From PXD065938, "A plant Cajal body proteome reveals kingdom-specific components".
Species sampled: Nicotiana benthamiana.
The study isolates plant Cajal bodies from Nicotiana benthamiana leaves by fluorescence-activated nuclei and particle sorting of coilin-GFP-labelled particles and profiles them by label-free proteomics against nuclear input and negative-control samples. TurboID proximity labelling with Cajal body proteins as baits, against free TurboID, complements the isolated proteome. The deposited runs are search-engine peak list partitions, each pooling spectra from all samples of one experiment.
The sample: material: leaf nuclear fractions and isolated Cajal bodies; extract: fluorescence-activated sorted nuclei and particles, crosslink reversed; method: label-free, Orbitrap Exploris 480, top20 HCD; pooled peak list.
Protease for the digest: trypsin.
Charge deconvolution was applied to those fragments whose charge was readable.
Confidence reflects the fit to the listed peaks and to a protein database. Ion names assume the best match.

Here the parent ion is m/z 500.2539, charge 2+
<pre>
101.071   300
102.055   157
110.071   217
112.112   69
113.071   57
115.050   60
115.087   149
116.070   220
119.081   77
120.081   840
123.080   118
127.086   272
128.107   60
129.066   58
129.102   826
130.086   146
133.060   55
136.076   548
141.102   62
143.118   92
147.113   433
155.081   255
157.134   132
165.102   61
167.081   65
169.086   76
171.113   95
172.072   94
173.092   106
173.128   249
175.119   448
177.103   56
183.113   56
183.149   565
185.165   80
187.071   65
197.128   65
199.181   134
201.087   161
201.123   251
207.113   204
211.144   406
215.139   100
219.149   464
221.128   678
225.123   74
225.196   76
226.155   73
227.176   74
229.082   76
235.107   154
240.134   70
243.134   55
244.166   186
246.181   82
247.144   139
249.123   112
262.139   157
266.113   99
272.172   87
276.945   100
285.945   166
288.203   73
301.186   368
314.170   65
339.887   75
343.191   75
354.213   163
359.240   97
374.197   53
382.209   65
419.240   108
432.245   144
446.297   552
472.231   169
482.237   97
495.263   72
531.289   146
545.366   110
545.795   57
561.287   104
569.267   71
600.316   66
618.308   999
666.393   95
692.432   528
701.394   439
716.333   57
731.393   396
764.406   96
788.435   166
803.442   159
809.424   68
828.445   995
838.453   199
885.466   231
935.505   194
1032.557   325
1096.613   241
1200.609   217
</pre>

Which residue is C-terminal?
K = lysine.

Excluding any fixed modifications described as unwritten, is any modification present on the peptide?
No reportable modification.

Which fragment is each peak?
147.113 [y1+ +K], 262.139 [y2+ +D], 432.245 [y4+ +GL], 561.287 [y5+ +E], 618.308 [y6+ +G], 731.393 [y7+ +L], 828.445 [y8+ +P], 885.466 [y9+ +G], 115.050 [b2+ +GG], 172.072 [b3+ +G], 382.209 [b5+ +PL], 129.102 [y1-H2O+], 130.086 [y1-NH3+], 354.213 [a5+], 102.055 [immonium E]

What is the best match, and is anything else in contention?
  GGGPLGEGLDK, probability 0.90